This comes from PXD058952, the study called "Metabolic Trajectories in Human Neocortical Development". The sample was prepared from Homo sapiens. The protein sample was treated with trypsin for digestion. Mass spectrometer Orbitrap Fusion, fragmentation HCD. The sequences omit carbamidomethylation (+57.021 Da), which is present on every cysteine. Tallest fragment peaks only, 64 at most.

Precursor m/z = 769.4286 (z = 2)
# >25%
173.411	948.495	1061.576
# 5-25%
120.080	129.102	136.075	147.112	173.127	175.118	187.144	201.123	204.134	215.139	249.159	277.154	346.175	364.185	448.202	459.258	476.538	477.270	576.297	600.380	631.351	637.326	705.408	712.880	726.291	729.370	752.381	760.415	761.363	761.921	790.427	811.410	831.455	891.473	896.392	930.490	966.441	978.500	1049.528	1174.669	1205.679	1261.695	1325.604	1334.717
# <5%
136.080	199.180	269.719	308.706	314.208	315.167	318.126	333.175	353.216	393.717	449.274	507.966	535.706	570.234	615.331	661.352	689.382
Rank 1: LYSILGTTLKDEGK
Confidence: secure, 99%
Mods: none
Molecular formula: C69H116N16O23
Monoisotopic mass: 1536.8399 Da
Bond coverage: 13 of 13
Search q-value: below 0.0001
Protein match: WD repeat-containing protein 1 (WDR1, O75083)
Protein positions: 471-484
Observed mass: 1536.843 Da
Stretches of unproven order: none
Assignments: 948.495 (y9), 1061.576 (y10), 631.351 (y12^2), 249.159 (a2), 136.075 (immonium Y), 346.175 (b3-18), 1261.695 (y12), 364.185 (b3), 277.154 (b2), 129.102 (y1-18), 760.415 (parent-18^2), 891.473 (y8), 459.258 (b4-18), 147.112 (y1), 204.134 (y2), 712.880 (y13^2), 215.139 (int(TL)), 790.427 (y7), 831.455 (b8-18), 930.490 (y9-18), 448.202 (y4), 1205.679 (b11), 1334.717 (b12), 576.297 (y5), 201.123 (int(SI)), 477.270 (b4), 1174.669 (y11), 173.127 (int(SI-28)), 187.144 (int(TL-28)), 689.382 (y6), 449.274 (a4), 333.175 (y3), 315.167 (y3-18), 314.208 (int(SIL))